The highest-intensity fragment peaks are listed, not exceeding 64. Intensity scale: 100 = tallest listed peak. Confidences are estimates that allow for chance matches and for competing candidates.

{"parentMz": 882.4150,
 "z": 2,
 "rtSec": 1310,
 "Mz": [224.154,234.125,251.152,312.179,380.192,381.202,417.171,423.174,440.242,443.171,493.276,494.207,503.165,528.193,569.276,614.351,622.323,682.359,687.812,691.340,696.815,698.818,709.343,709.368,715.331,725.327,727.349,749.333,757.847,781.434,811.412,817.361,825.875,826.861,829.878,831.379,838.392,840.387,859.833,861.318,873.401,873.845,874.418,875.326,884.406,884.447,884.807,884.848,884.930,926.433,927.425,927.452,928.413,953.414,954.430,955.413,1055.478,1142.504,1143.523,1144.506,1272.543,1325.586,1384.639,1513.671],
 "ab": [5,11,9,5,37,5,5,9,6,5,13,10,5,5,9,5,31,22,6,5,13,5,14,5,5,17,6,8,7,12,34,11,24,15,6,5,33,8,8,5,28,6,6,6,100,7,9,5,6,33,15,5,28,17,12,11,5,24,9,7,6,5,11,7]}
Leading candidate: IHELESEN[Deamidated]ELEQHR
How sure: 99%
Modifications: deamidation on N8
Error: +1.8 ppm
Cleavages seen: 12 of 13
Precursor neutral mass: 1762.815 Da
Stretches of unproven order: H13-R14
Fragment annotation: y2 (312.179) | y3 (440.242) | y4 (569.276) | y5 (682.359) | y6 (811.412) | y7 (926.433) | y8 (1055.478) | y9 (1142.504) | y11 (1384.639) | y12 (1513.671) | y13^2 (825.875) | b2 (251.152) | b3 (380.192) | b4 (493.276) | b5 (622.323) | b6 (709.343) | b7 (838.392) | b8 (953.414) | y13-NH3^2 (817.361) | b6-H2O (691.340) | p-H2O^2 (873.401)

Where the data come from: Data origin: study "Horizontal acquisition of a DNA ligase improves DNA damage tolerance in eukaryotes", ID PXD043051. Organism: Adineta vaga. The sample: material: whole animal soluble protein extract. The proteins underwent trypsin digestion. What were the spectra measured on? timsTOF Pro.